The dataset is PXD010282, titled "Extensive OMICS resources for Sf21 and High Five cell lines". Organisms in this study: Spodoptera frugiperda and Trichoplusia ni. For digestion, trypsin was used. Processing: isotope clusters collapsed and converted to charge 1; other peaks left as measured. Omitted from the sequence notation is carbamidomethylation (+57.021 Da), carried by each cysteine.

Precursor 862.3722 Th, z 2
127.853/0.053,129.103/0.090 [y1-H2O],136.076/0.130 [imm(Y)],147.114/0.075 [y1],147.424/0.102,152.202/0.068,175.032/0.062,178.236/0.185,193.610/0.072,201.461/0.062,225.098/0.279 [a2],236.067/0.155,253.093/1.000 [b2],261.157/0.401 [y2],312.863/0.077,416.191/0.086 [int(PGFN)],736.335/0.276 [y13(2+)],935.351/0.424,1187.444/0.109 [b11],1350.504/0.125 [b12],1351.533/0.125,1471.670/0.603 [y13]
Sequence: DHPGFNSAMDDYINK
Assignment confidence: high
Modifications: none; Elemental formula: C74H106N20O26S; Monoisotopic mass: 1722.7308 Da; Precursor error: -0.5 ppm; Explained intensity: 70%; From protein: Alpha-2-macroglobulin receptor-associated protein (LOC113496681, A0A7E5VTW7); Location: 127-141; Precursor neutral mass: 1722.730 Da